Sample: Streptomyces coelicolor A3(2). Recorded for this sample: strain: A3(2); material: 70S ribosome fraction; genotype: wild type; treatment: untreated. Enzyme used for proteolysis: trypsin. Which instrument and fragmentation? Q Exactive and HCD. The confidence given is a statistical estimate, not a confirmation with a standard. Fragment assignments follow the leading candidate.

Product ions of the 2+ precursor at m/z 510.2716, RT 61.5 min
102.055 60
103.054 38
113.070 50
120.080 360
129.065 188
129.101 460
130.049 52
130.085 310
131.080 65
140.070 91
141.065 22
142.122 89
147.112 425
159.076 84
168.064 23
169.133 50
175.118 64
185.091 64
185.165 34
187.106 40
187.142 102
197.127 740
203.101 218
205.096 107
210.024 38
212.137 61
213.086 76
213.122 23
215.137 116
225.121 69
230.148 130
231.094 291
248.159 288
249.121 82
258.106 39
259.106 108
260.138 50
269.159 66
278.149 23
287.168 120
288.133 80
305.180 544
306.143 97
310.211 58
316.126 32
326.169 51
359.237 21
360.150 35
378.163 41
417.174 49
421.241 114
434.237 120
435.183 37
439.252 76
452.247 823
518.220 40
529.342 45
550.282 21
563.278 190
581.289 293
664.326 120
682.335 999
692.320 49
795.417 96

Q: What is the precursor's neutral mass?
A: It is 1018.529 Da, since (m/z − 1.00728) × 2 gives that value.

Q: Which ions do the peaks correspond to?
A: 147.11 y1+ +K | 248.16 y2+ +T | 305.18 y3+ +G | 452.25 y4+ +F | 581.29 y5+ +E | 682.34 y6+ +T | 795.42 y7+ +I | 225.12 b2+ +[Gln->pyro-Glu]-QI | 439.25 b4+ +IT | 129.10 y1-H2O+ | 130.09 y1-NH3+ | 230.15 y2-H2O+ | 287.17 y3-H2O+ | 434.24 y4-H2O+ | 563.28 y5-H2O+ | 664.33 y6-H2O+ | 421.24 b4-H2O+ | 550.28 b5-H2O+ | 197.13 a2+ | 310.21 a3+ | 131.08 int(GT-CO) | 141.07 int(GT-H2O) | 159.08 int(GT) | 187.14 int(IT-CO) | 203.10 int(TE-CO) | 205.10 int(FG) | 213.09 int(TE-H2O) | 215.14 int(IT) | 231.09 int(TE) | 288.13 int(FGT-H2O) | 306.14 int(FGT) | 360.15 int(TEF-H2O) | 378.16 int(TEF) | 435.18 int(TEFG) | 102.06 E immonium | 120.08 F immonium

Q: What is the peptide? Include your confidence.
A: [Gln->pyro-Glu]-QIITEFGTK
Estimated confidence: almost certain, 99%

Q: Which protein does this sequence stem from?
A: Small ribosomal subunit protein uS15 (rpsO, O86655), residues 10 to 18.